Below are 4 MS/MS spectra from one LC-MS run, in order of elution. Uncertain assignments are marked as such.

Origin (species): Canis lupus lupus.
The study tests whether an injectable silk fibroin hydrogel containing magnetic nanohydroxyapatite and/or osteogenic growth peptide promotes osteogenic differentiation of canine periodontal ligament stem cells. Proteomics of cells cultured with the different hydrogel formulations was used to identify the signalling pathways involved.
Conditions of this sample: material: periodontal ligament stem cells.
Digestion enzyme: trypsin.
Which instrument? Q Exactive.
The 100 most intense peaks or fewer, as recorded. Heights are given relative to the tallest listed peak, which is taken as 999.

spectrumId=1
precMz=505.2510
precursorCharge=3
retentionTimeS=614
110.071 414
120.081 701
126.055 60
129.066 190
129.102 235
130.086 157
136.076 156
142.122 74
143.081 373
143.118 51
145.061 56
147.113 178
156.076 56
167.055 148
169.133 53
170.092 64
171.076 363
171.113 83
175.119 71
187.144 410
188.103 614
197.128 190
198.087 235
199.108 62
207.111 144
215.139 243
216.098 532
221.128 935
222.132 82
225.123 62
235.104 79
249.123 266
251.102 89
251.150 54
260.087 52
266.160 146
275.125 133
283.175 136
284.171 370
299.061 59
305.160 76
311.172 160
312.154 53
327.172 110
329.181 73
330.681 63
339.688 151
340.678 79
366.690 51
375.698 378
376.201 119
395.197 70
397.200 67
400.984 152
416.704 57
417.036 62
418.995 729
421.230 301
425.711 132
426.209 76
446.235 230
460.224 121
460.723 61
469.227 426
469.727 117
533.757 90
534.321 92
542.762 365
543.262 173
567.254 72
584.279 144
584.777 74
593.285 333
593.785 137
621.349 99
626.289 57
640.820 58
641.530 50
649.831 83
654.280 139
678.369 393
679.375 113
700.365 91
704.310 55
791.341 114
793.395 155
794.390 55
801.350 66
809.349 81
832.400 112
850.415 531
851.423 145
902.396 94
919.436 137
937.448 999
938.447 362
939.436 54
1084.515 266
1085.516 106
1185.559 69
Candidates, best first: unassigned

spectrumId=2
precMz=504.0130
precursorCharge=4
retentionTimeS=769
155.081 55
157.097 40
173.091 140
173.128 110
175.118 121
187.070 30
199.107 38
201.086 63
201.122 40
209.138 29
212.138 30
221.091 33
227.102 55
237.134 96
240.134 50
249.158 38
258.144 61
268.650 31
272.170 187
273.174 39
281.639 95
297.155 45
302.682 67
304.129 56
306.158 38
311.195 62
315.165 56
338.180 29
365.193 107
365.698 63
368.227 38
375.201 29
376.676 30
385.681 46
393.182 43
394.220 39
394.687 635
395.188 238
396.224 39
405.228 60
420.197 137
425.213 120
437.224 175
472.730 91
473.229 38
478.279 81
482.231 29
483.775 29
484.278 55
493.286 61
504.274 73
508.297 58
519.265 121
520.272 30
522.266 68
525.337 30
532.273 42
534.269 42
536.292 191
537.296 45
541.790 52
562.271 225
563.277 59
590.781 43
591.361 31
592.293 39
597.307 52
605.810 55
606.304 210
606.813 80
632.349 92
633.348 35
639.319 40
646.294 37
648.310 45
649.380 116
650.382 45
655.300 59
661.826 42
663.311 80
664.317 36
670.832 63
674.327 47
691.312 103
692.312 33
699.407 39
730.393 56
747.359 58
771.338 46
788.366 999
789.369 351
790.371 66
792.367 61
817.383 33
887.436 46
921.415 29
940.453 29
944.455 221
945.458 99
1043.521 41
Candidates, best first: {"K[+43.0058]QHVIYGTVGVPEHSYR": "weak, 45%", "[+43.0058]-KQHVIYGTVGVPEHSYR": "weak, 45%"}
Too few site-determining ions to place the modification firmly.
Annotated peaks under the best match:
175.118: y(1)
338.180: y(2)
425.213: y(3)
562.271: y(4)
281.639: y(4)(2+)
691.312: y(5)
788.366: y(6)
394.687: y(6)(2+)
887.436: y(7)
944.455: y(8)
472.730: y(8)(2+)
1043.521: y(9)
522.266: y(9)(2+)
437.224: b(3)
536.292: b(4)
268.650: b(4)(2+)
649.380: b(5)
771.338: y(6)-NH3
385.681: y(6)-H2O(2+)
592.293: y(11)-H2O(2+)
420.197: b(3)-NH3
519.265: b(4)-NH3
632.349: b(5)-NH3
272.170: a(2)
508.297: a(4)
157.097: internal VG
173.128: internal TV-CO
199.107: internal PE-CO
201.122: internal TV
209.138: internal HV-CO
221.091: internal YG
227.102: internal PE
237.134: internal HV
240.134: internal GTV-H2O
258.144: internal GTV
315.165: internal GTVG
365.193: internal QHV
478.279: internal QHVI
273.174: a(2) iso1
395.188: y(6)(2+) iso1
473.229: y(8)(2+) iso1
520.272: b(4)-NH3 iso1
537.296: b(4) iso1
563.277: y(4) iso1
633.348: b(5)-NH3 iso1
650.382: b(5) iso1
692.312: y(5) iso1
789.369: y(6) iso1
790.371: y(6) iso2
945.458: y(8) iso1

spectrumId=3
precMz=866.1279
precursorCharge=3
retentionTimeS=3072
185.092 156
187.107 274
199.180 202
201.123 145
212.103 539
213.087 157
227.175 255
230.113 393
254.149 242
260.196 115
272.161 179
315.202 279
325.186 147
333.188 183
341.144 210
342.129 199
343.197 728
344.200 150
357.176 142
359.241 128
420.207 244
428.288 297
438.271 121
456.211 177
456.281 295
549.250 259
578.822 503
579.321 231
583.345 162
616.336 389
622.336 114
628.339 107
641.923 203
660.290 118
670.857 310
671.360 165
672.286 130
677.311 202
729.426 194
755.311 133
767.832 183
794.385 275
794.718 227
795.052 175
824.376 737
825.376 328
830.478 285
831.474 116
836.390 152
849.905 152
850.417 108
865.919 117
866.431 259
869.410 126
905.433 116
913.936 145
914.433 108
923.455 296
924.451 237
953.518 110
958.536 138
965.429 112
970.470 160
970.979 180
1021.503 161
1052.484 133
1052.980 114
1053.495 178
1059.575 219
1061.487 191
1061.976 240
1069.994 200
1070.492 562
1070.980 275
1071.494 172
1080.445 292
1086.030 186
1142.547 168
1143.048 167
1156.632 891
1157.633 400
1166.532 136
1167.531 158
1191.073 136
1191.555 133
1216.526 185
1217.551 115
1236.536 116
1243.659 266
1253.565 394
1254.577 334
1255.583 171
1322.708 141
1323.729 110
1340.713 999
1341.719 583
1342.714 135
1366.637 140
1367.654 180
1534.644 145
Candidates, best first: {"ILLENLGEASSQPSPTQTIQEAIR as its M+1 isotope": "very strong, 99%"}
Formula: C111H187N31O40
Annotated peaks:
359.241: y(3)
616.336: y(5)
729.426: y(6)
830.478: y(7)
958.536: y(8)
1059.575: y(9)
1156.632: y(10)
578.822: y(10)(2+)
1243.659: y(11)
622.336: y(11)(2+)
1340.713: y(12)
670.857: y(12)(2+)
227.175: b(2)
583.345: b(5)
953.518: b(9)
1322.708: y(12)-H2O
199.180: a(2)
325.186: internal QTI-H2O
343.197: internal QTI
357.176: internal LEN
344.200: internal QTI iso1
579.321: y(10)(2+) iso1
671.360: y(12)(2+) iso1
831.474: y(7) iso1
1157.633: y(10) iso1
1341.719: y(12) iso1
1342.714: y(12) iso2

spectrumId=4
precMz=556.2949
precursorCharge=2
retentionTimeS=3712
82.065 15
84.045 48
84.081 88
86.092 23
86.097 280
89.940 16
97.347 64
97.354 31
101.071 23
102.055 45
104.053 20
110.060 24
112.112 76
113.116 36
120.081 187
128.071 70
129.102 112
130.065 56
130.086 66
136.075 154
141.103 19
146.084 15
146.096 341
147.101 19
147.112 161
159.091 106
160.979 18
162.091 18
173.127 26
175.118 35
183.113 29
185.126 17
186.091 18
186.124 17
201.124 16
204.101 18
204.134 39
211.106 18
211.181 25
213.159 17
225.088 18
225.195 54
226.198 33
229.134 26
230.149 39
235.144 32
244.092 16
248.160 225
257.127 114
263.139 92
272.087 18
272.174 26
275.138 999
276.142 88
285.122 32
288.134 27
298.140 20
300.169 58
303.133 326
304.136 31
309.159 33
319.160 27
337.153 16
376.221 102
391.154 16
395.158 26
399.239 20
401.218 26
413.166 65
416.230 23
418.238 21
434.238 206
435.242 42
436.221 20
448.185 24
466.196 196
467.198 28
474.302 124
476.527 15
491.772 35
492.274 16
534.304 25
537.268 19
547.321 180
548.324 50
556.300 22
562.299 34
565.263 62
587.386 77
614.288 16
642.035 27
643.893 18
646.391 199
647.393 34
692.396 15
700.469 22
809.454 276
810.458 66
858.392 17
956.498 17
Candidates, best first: {"[+26.0157]-EFYVLWTK": "strong, 85%"}
Annotated peaks:
147.112: y(1)
248.160: y(2)
434.238: y(3)
547.321: y(4)
646.391: y(5)
809.454: y(6)
303.133: b(2)
466.196: b(3)
565.263: b(4)
129.102: y(1)-H2O
130.086: y(1)-NH3
230.149: y(2)-H2O
416.230: y(3)-H2O
285.122: b(2)-H2O
448.185: b(3)-H2O
128.071: a(1)
275.138: a(2)
537.268: a(4)
213.159: internal VL
235.144: internal YV-CO
263.139: internal YV
272.174: internal LW-CO
288.134: internal WT
300.169: internal LW
376.221: internal YVL
399.239: internal VLW
401.218: internal LWT
562.299: internal YVLW
84.045: immonium E-H2O
84.081: immonium K-NH3
86.097: immonium L/I
102.055: immonium E
120.081: immonium F
136.075: immonium Y
159.091: immonium W
276.142: a(2) iso1
304.136: b(2) iso1
435.242: y(3) iso1
467.198: b(3) iso1
548.324: y(4) iso1
647.393: y(5) iso1
810.458: y(6) iso1